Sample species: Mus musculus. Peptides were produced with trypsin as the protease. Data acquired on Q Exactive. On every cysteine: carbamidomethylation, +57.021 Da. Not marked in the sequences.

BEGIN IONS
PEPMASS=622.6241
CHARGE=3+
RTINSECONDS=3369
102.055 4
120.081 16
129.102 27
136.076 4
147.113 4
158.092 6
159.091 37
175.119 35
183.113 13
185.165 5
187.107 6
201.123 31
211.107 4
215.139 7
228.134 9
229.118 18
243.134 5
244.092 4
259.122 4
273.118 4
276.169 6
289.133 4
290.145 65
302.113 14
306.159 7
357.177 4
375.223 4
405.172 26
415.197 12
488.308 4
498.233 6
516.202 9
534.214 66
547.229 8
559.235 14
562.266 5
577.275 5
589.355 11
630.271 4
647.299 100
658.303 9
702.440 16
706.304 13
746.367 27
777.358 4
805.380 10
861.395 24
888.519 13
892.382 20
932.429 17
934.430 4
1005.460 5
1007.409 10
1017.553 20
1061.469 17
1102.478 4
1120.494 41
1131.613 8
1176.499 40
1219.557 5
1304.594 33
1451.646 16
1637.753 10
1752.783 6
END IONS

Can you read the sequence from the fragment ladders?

The precursor appears at m/z 622.6241 with charge 3+; its neutral mass is 1864.850 Da.

y series, reading in from the C-terminus, initial value water plus a proton (19.018):
y1 175.119: +156.101 = R
y2 290.145: +115.026 = D
y3 405.172: +115.027 = D
y4 534.214: +129.042 = E
y5 647.299: +113.085 = L/I
y6 746.367: +99.068 = V
y7 861.395: +115.028 = D
y8 932.429: +71.034 = A
y9 1061.469: +129.040 = E
y10 1176.499: +115.030 = D
y11 1304.594: +128.095 = K
y13 1637.753: +333.159 = a gap that could be F + W
Delta mass, final y ion to intact peptide (MH+): 228.10 = a gap that could be D + L/I, or E + V, or M + P, or N + N

b ions read from the N-terminal end; the starting point is a proton (1.007):
b2 229.118: +228.111 = a gap that could be D + L/I, or E + V, or M + P
b3 415.197: +186.079 = W
b4 562.266: +147.069 = F
b6 805.380: +243.114 = a gap that could be D + K, or G + W, or R + S
b7 934.430: +129.050 = E
b8 1005.460: +71.030 = A
b9 1120.494: +115.034 = D
b10 1219.557: +99.063 = V

Reading, N- to C-terminus: {228.111}WFKDEADVLEDDR (unresolved stretches are given as masses). Mass does not tell L from I, so L stands for either.

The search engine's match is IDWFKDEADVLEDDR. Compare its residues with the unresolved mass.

228.111 Da is ID, whose residues add up to 228.111.
The peptide's calculated mass is 1864.848 Da.

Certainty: 0.99
Assigned peaks:
102.055 E immonium
120.081 F immonium
158.092 y1-NH3
159.091 W immonium
175.119 y1
201.123 a2
211.107 b2-H2O
215.139 internal LE-CO
229.118 b2
243.134 internal LE
273.118 y2-NH3
276.169 internal FK
290.145 y2
302.113 internal DW
405.172 y3
415.197 b3
516.202 y4-H2O
534.214 y4
562.266 b4
577.275 internal DWFK
630.271 y5-NH3
647.299 y5
746.367 y6
805.380 b6
861.395 y7
932.429 y8
934.430 b7
1005.460 b8
1061.469 y9
1102.478 b9-H2O
1120.494 b9
1176.499 y10
1219.557 b10
1304.594 y11
1637.753 y13